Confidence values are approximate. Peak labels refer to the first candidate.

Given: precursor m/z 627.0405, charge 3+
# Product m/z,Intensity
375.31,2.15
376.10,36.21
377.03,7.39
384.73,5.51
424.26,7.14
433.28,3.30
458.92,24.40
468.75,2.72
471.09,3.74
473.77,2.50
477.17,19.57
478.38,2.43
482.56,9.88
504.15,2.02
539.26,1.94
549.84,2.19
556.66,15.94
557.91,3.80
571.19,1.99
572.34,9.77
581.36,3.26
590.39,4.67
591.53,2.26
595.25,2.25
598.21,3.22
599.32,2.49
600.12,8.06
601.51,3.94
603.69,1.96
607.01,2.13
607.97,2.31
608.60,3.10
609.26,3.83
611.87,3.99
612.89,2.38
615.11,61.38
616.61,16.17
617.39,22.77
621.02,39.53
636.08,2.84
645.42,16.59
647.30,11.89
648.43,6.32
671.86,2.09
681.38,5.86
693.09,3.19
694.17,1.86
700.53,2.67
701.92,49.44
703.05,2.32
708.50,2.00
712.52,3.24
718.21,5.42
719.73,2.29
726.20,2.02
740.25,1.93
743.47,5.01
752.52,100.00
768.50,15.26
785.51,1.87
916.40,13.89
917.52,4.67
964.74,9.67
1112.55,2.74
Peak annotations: 376.10 y1 +K[TMT6plex], 477.17 y2 +T, 590.39 y3 +L, 647.30 y4 +G, 718.21 y5 +A, 471.09 b2 +[TMT6plex]-IQ, 712.52 b4 +QL, 616.61 b10 2+, 645.42 b11 2+ +G, 701.92 b12 2+ +L, 752.52 b13 2+ +T, 572.34 b9-H2O 2+ or y3-H2O, 621.02 parent-H2O 3+, 377.03 y1 iso1, 591.53 y3 iso1, 648.43 y4 iso1
Best hit: [TMT6plex]-IQQLGSGTFAGLTK[TMT6plex]
How sure: near certain
Mods: a TMT 6/10/11-plex tag on the N-terminus and a TMT 6/10/11-plex tag on K14
Elemental formula: C79[13C]8H145N19[15N]2O24
Theoretical neutral mass: 1878.0980 Da
Bonds covered: 7 of 13
Species: Mus musculus
Residues whose order the peaks leave open: I1-Q2, Q3-L4, G5-F9

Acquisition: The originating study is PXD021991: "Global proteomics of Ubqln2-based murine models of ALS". Species in the dataset: Homo sapiens and Mus musculus. Recorded for this sample: material: hippocampus; tmt channels: Ubqln2 knockout and wild type littermates mixed; method: TMT10-plex SPS-MS3, Orbitrap Fusion; fraction: 8. The digestion used trypsin. Note that fragmentation was by CID. The fragment scans are low resolution (about ±0.5 m/z).